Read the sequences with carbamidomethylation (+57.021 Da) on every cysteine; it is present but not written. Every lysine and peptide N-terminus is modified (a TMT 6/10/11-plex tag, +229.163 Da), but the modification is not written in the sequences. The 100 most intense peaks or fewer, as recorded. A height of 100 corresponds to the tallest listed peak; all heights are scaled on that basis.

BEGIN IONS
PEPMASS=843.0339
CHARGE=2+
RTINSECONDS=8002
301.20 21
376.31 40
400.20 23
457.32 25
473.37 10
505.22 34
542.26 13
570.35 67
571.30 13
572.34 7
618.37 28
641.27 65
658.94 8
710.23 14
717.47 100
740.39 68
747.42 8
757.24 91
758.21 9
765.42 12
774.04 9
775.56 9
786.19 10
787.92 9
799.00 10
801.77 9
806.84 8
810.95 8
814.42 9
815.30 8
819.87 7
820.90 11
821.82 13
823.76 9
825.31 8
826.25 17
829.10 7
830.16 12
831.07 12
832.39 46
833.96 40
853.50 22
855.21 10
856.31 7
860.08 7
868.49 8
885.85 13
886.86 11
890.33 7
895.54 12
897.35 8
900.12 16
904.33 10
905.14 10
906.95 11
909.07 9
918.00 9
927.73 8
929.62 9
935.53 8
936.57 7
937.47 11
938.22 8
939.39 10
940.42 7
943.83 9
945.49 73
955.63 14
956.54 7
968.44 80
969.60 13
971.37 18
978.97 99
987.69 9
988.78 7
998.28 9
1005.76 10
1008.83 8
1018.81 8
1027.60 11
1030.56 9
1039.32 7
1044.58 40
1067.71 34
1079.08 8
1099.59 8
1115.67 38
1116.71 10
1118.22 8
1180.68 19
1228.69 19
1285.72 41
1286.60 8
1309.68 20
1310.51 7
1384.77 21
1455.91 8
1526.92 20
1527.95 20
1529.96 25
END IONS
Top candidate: AVGLAVLDVIEK - 99%
PTMs: only the fixed ones
Elemental formula: C72[13C]8H139N15[15N]2O21
Calculated mass: 1684.0541 Da
Error: -0.5 ppm
Matched intensity: 55%
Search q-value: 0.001
From protein: Ethanolamine-phosphate phospho-lyase (Etnppl, Q8BWU8)
Protein's organism: Mus musculus
Specificity: one end was not made by the enzyme
Order not fixed by the main ion series: none
Interpreted peaks:
| m/z | ion |
|---|---|
| 301.20 | b1+ |
| 376.31 | y1+ |
| 400.20 | b2+ |
| 457.32 | b3+ |
| 473.37 | y6++ |
| 505.22 | y2+ |
| 542.26 | a4+ |
| 570.35 | b4+ |
| 571.30 | b4+ isotope |
| 618.37 | y3+ |
| 641.27 | b5+ |
| 717.47 | y4+ |
| 740.39 | b6+ |
| 814.42 | y5-H2O+ |
| 832.39 | y5+ |
| 833.96 | precursor-H2O++ |
| 853.50 | b7+ |
| 945.49 | y6+ |
| 968.44 | b8+ |
| 969.60 | b8+ isotope |
| 1027.60 | y7-NH3+ |
| 1044.58 | y7+ |
| 1067.71 | b9+ |
| 1115.67 | y8+ |
| 1116.71 | y8+ isotope |
| 1180.68 | b10+ |
| 1228.69 | y9+ |
| 1285.72 | y10+ |
| 1286.60 | y10+ isotope |
| 1309.68 | b11+ |
| 1310.51 | b11+ isotope |
| 1384.77 | y11+ |

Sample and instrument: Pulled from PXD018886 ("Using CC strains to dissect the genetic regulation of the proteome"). Sample species: Mus musculus. Liver proteomes from male and female mice of 58 Collaborative Cross inbred strains were profiled to study genetic and sex regulation of protein abundance and map protein QTLs. Samples were multiplexed in twelve TMT11plex sets with a pooled reference channel, each fractionated before LC-MS/MS. Experimental condition: material: liver; strain: Collaborative Cross inbred strains (mixed); mixed: 10 Collaborative Cross mice of both sexes plus pooled reference channel. The digestion used trypsin. These are CID spectra acquired on Orbitrap Fusion Lumos. MS2 resolution: low (0.5 m/z tolerance).